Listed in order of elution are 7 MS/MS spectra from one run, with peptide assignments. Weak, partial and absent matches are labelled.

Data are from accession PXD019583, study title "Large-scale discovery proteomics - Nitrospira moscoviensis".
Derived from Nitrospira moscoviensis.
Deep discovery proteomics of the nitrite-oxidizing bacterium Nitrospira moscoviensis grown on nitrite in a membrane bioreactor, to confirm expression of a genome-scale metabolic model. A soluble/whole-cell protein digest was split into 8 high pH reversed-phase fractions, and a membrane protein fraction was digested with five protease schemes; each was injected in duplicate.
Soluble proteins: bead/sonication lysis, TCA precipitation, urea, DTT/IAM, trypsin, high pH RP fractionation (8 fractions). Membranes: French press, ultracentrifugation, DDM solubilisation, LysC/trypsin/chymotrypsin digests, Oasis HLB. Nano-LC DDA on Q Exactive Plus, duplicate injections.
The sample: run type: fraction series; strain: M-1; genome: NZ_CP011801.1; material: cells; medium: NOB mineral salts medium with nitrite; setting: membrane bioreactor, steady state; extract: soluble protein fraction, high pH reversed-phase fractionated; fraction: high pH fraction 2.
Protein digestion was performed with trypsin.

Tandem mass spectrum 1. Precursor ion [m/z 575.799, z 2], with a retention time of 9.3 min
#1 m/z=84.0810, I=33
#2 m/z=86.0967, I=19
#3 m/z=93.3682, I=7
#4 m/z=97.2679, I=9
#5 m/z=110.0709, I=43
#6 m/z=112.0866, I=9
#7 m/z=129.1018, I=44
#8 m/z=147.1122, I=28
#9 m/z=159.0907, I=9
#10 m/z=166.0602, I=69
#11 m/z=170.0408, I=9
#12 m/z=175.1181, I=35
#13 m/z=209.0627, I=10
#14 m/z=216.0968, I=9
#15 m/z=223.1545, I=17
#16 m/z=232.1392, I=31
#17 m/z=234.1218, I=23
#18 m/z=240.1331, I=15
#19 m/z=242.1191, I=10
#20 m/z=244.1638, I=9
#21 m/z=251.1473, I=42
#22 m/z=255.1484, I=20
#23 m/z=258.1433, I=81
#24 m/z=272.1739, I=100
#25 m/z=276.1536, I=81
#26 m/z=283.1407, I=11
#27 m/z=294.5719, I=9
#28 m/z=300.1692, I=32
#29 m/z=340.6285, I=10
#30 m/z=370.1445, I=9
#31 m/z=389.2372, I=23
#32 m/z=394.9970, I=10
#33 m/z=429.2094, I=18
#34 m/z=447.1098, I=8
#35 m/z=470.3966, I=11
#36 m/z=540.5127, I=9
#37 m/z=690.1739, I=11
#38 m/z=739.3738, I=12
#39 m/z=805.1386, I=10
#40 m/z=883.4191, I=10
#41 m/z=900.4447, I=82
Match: no reliable match
Observed mass: 1149.583 Da

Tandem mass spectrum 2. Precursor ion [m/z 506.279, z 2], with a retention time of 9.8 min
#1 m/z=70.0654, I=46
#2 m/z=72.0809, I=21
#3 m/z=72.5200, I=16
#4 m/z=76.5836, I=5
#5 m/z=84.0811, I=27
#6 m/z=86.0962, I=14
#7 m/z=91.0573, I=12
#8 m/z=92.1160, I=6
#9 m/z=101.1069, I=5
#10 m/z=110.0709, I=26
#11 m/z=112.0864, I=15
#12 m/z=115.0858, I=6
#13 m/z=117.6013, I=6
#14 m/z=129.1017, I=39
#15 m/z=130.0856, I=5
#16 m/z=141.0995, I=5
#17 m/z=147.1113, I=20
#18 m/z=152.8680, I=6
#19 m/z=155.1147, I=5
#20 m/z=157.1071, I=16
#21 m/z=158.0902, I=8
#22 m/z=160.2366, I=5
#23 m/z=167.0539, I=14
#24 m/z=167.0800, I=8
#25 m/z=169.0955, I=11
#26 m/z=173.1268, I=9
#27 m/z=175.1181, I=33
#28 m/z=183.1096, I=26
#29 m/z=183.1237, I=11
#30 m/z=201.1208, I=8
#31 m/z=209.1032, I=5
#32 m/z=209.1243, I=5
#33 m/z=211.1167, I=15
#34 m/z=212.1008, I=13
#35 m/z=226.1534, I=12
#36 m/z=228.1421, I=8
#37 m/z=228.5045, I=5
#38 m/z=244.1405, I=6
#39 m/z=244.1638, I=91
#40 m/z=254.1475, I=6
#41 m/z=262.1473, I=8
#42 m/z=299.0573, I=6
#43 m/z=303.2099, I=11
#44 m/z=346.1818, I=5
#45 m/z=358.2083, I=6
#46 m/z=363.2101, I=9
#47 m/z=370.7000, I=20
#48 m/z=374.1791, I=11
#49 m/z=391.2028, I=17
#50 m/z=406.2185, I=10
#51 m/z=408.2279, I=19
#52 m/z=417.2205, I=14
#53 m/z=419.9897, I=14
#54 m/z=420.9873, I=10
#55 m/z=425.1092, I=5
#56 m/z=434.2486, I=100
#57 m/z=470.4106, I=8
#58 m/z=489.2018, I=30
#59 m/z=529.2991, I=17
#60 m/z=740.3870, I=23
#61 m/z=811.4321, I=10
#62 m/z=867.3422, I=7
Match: VTAPNPEKR
Match probability: 0.70
Observed mass: 1010.543 Da
Assigned peaks: 175.1181 [y1], 303.2099 [y2], 529.2991 [y4], 740.3870 [y6], 370.7000 [y6²⁺], 811.4321 [y7], 406.2185 [y7²⁺], 201.1208 [b2], 157.1071 [y1-H2O], 158.0902 [y1-NH3], 183.1096 [b2-H2O], 254.1475 [b3-H2O], 173.1268 [a2], 244.1638 [a3], 70.0654 [immonium P], 72.0809 [immonium V], 84.0811 [immonium K-NH3], 101.1069 [immonium K], 112.0864 [immonium R-NH3]

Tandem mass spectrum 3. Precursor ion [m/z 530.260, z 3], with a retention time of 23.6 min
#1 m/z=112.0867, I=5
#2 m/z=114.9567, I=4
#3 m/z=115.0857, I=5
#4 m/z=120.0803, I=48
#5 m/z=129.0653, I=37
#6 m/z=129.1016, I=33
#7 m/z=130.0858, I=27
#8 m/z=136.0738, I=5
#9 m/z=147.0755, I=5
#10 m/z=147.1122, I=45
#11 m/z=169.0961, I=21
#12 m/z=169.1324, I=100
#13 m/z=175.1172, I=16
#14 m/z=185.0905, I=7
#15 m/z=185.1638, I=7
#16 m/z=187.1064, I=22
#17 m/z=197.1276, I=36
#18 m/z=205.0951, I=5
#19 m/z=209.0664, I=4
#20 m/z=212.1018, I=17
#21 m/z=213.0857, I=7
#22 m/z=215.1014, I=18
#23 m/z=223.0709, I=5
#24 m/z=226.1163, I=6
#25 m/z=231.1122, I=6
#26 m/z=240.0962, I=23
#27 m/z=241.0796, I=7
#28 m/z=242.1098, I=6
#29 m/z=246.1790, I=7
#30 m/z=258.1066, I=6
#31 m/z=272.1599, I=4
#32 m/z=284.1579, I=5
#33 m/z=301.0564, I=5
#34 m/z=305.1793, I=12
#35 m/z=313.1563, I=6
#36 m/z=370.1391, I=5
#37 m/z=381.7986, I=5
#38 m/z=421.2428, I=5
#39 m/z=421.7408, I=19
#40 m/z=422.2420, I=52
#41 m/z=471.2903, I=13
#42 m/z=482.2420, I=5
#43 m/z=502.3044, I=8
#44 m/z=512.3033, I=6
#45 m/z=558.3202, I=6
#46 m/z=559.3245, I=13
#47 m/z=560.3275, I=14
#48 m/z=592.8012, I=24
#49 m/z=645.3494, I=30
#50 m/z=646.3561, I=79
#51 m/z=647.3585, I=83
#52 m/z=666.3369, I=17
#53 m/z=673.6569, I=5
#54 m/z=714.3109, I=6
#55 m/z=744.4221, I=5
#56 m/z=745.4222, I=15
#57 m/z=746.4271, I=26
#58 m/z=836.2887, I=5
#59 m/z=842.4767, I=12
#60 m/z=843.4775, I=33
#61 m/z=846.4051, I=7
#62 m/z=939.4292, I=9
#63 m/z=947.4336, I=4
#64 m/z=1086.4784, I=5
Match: EQFGAEQRGDGPAVK
Match probability: 0.90
Formula: C67H105N21O24
Theoretical neutral mass: 1587.7641 Da
Backbone bonds with an ion: 5 of 14
Protein: Uncharacterized protein (NITMOv2_1145, A0A0K2G9C9)
Position in protein: 39-53
Observed mass: 1587.758 Da
Assigned peaks: 147.1122 [y1], 246.1790 [y2], 471.2903 [y5], 592.8012 [y12²⁺], 666.3369 [y13²⁺], 258.1066 [b2], 129.1016 [y1-H2O], 130.0858 [y1-NH3], 240.0962 [b2-H2O], 241.0796 [b2-NH3], 112.0867 [immonium R-NH3], 120.0803 [immonium F]

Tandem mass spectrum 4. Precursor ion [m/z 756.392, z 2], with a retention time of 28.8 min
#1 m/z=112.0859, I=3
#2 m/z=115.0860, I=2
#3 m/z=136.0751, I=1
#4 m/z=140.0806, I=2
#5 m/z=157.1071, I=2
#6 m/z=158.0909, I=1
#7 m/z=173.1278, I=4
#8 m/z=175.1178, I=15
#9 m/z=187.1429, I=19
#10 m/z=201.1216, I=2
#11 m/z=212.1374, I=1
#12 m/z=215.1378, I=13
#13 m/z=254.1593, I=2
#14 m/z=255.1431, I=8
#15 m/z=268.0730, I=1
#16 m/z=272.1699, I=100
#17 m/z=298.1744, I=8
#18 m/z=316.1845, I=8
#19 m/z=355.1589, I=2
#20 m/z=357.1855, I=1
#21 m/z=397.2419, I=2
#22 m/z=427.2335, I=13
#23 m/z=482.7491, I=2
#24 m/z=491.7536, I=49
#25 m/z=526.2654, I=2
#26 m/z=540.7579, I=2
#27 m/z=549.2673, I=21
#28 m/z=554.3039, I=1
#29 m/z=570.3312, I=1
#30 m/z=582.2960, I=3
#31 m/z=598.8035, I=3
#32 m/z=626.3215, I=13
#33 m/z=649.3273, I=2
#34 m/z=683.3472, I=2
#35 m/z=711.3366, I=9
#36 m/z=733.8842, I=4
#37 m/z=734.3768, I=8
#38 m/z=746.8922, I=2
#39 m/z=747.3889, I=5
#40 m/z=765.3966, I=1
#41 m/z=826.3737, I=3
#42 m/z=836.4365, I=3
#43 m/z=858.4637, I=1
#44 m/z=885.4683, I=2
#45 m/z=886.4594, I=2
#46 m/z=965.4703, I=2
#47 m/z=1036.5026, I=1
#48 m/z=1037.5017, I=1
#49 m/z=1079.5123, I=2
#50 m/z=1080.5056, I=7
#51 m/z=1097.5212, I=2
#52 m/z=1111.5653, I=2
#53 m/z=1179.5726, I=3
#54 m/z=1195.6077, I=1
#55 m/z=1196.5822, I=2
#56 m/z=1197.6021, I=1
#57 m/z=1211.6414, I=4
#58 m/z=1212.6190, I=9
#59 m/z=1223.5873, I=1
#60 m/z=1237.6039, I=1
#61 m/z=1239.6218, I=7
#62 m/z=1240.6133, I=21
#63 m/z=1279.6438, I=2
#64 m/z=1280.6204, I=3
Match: none found
Observed mass: 1510.769 Da

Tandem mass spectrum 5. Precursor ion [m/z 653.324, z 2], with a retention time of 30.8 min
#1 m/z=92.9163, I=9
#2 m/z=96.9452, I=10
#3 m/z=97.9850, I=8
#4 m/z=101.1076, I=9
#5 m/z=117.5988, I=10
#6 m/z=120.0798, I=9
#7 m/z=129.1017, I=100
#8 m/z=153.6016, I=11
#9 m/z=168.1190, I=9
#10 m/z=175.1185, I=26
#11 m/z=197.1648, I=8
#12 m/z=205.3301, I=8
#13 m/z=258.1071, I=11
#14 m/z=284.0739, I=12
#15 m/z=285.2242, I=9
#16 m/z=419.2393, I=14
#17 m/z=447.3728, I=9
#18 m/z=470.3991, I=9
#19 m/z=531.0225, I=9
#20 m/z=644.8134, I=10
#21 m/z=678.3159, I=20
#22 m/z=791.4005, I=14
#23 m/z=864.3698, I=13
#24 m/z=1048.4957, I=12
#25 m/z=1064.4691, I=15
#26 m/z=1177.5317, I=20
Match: KEQELGSDLMR
Match probability: 0.99
Formula: C53H92N16O20S
Theoretical neutral mass: 1304.6395 Da
Backbone bonds with an ion: 6 of 10
Protein: Protein translocase subunit SecA (secA, A0A0K2G7Q5)
Position in protein: 761-771
Observed mass: 1304.633 Da
Assigned peaks: 175.1185 [y1], 419.2393 [y3], 678.3159 [y6], 791.4005 [y7], 1048.4957 [y9], 1177.5317 [y10], 101.1076 [a1], 644.8134 [parent-NH3²⁺]

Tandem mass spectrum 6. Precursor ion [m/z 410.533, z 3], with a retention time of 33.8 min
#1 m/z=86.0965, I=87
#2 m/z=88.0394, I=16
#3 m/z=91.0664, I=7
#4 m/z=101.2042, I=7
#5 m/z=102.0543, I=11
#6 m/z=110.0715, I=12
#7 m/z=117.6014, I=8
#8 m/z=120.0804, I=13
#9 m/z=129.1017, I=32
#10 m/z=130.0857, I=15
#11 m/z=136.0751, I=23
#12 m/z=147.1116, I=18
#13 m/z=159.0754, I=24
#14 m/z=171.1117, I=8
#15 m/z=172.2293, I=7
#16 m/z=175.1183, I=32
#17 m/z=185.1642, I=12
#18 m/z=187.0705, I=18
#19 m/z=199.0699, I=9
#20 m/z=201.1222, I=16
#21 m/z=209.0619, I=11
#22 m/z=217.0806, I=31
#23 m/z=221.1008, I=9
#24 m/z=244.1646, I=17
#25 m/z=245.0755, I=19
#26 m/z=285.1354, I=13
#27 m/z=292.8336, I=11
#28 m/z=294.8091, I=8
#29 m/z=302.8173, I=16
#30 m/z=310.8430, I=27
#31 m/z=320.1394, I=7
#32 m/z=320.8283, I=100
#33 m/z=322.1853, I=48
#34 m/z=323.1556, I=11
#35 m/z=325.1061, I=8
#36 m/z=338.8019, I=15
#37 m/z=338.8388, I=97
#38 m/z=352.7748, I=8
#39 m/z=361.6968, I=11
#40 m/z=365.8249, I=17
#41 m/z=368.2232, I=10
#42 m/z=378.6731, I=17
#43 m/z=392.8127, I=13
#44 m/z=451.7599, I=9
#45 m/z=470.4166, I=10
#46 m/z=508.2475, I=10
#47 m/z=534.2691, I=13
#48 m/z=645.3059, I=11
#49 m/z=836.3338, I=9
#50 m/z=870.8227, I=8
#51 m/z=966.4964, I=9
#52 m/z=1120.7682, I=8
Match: DEVIQHADFR
Match probability: 0.98
Formula: C53H80N16O18
Theoretical neutral mass: 1228.5836 Da
Backbone bonds with an ion: 5 of 9
Protein: Quinolinate synthase (nadA, A0A0K2G935)
Position in protein: 47-56
Observed mass: 1228.577 Da
Assigned peaks: 175.1183 [y1], 322.1853 [y2], 508.2475 [y4], 645.3059 [y5], 323.1556 [y5²⁺], 245.0755 [b2], 378.6731 [y6-NH3²⁺], 88.0394 [a1], 217.0806 [a2], 86.0965 [immonium L/I], 102.0543 [immonium E], 110.0715 [immonium H], 120.0804 [immonium F]

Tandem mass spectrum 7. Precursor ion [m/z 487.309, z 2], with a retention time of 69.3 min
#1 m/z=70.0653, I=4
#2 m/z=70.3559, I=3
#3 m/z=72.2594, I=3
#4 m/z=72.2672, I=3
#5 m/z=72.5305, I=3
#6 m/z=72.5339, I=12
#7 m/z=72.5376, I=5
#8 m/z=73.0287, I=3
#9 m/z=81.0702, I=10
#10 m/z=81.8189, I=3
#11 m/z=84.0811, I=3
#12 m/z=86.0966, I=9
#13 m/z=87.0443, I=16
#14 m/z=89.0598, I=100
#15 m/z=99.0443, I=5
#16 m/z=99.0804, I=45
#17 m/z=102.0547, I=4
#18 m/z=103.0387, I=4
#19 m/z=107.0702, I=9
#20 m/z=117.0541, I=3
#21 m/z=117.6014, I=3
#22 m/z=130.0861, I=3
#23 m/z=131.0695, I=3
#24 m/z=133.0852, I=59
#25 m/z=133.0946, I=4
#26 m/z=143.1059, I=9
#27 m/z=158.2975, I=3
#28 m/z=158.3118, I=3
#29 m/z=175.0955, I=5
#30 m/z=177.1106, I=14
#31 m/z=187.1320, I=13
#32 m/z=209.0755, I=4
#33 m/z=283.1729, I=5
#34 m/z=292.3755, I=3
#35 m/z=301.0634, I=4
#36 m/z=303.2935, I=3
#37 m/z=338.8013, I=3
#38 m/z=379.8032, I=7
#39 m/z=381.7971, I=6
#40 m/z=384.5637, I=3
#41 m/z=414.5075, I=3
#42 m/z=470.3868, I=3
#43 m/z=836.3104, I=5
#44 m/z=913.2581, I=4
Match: unknown
Observed mass: 972.603 Da